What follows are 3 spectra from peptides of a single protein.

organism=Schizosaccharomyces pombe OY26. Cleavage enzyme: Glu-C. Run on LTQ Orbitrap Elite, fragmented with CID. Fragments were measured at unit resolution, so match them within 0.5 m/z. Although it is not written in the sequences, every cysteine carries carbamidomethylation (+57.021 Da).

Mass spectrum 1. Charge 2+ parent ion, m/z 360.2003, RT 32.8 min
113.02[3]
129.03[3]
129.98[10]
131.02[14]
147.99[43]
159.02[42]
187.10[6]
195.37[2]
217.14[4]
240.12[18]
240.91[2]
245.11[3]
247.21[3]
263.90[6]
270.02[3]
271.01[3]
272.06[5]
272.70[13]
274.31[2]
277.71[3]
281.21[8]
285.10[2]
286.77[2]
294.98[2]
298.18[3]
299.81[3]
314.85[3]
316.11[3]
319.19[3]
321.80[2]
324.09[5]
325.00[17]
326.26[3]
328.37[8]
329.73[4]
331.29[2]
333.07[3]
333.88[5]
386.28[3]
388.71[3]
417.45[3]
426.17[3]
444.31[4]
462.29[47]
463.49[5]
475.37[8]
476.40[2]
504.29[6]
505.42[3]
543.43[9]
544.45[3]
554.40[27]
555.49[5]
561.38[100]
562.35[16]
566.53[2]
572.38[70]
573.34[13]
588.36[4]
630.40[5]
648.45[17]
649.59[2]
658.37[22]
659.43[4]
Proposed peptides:
1. ASVKSVE, 99%
Fragment matches: 561.38: y5, 572.38: b6, 462.29: y4, 147.99: y1, 159.02: b2, 554.40: b6-H2O, 240.12: b3-H2O, 325.00: y6^2+, 648.45: y6, 562.35: y5 M+1, 131.02: a2 or y1-NH3, 573.34: b6 M+1, 543.43: y5-H2O, 281.21: y5^2+, 555.49: b6-H2O M+1, 630.40: y6-H2O, 444.31: y4-H2O, 386.28: b4, 247.21: y2, 544.45: y5-H2O M+1, 649.59: y6 M+1

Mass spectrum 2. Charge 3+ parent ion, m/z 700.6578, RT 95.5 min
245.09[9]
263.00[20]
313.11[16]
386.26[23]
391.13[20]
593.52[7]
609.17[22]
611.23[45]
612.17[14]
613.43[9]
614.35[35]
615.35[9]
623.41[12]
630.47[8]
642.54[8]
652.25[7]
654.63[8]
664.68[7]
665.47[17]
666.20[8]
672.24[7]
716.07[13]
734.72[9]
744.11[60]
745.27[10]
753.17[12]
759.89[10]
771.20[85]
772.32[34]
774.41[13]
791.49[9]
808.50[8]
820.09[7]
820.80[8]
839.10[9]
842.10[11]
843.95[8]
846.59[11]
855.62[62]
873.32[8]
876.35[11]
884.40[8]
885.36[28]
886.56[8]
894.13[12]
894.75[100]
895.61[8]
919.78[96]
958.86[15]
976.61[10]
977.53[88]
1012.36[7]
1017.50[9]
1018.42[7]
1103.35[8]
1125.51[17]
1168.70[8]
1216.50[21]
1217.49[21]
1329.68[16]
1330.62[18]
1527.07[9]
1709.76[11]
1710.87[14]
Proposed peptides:
1. AIQPGFTSGEDLICGYKDE, 98%
Fragment matches: 894.75: y16^2+, 919.78: b17^2+, 771.20: y6, 855.62: b16^2+, 744.11: y13^2+, 611.23: y5, 614.35: b6, 772.32: y6 M+1, 885.36: y16-H2O^2+, 386.26: y6^2+, 609.17: b12^2+, 1216.50: b12, 263.00: y2, 391.13: y3, 665.47: b13^2+, 1329.68: b13, 313.11: b3, 958.86: y17^2+, 612.17: y5 M+1, 1710.87: b16 M+1, 753.17: y6-H2O, 1709.76: b16, 615.35: b6 M+1, 245.09: y2-H2O, 734.72: y13-H2O^2+, 884.40: y7, 1103.35: b11, 808.50: y14-H2O^2+

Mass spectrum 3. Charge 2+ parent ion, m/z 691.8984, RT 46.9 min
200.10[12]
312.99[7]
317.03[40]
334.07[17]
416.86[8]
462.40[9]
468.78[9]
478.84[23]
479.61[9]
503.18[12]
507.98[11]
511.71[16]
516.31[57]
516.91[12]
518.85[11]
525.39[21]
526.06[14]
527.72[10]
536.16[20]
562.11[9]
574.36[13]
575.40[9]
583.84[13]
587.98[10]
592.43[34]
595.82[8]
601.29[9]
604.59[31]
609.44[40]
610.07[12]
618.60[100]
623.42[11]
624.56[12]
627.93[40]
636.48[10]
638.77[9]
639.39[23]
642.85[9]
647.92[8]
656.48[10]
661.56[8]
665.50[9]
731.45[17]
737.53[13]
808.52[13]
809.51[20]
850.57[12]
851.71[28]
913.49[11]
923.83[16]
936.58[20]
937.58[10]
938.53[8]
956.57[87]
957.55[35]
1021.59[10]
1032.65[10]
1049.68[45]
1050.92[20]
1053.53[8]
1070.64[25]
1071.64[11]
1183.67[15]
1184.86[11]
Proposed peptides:
1. AQLNPKRKIWE, 99%
Fragment matches: 618.60: b10^2+, 956.57: y7, 1049.68: b9, 957.55: y7 M+1, 592.43: y9^2+, 1070.64: y8, 478.84: y7^2+, 936.58: b8, 334.07: y2, 731.45: y5, 1183.67: y9, 808.52: b7, 200.10: b2, 1071.64: y8 M+1, 1184.86: y9 M+1, 1032.65: b9-NH3, 937.58: b8 M+1, 656.48: y10^2+, 1053.53: y8-NH3, 312.99: b3

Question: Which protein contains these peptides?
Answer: tRNA-aminoacylation cofactor arc1 (SPAC30C2.04, Q9P6K7).

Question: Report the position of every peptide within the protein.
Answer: ASVKSVE (229-235), AQLNPKRKIWE (393-403), AIQPGFTSGEDLICGYKDE (404-422).

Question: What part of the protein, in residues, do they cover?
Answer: Coverage = 37/450 residues = 8%.